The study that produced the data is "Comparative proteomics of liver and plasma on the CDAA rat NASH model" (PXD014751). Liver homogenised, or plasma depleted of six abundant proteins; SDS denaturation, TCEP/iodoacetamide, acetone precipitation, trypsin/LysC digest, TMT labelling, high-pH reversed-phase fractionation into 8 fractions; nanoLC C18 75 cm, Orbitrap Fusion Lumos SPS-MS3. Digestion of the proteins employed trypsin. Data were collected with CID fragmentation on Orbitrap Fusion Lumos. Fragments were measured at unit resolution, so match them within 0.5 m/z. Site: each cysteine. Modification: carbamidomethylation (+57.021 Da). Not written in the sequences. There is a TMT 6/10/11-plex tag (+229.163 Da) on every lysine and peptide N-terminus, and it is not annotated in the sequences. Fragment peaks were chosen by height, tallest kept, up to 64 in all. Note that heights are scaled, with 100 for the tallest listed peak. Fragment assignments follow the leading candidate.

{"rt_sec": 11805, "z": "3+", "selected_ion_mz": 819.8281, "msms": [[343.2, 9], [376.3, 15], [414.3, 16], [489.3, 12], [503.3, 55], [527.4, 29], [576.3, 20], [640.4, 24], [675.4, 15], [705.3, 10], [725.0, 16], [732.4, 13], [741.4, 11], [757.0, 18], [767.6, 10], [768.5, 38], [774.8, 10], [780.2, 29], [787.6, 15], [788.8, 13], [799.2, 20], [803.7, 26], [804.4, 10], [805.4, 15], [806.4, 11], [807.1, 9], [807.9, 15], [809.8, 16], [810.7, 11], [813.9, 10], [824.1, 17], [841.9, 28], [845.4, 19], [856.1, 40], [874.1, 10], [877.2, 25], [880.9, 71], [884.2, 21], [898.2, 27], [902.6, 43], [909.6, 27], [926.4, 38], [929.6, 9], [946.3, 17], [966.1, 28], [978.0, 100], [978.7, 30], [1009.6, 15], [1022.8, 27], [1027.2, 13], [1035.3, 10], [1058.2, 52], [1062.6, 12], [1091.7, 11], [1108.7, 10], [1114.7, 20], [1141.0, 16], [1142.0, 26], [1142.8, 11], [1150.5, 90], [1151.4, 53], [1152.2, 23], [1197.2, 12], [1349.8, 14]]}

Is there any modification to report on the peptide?
Modifications to report: none.

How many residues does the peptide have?
Length: 18 residues.

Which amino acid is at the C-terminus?
Residue: arginine (R).

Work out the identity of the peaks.
503.3 [y4], 705.3 [y6], 1062.6 [y7], 1349.8 [y10], 675.4 [y10^2+], 725.0 [y11^2+], 788.8 [y12^2+], 845.4 [y13^2+], 909.6 [y14^2+], 966.1 [y15^2+], 1022.8 [y16^2+], 1058.2 [y17^2+], 343.2 [b1], 414.3 [b2], 527.4 [b3], 640.4 [b4], 768.5 [b5], 1009.6 [b7], 1108.7 [b8], 877.2 [b12^2+], 978.0 [b14^2+], 1035.3 [b15^2+], 1091.7 [b16^2+ or b8-NH3], 813.9 [parent-H2O^3+]

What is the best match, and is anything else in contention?
LALIQLQVSSIKSDNITR [very high]

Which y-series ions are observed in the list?
y4, y6, y7, y10, y11, y12, y13, y14, y15, y16 and y17.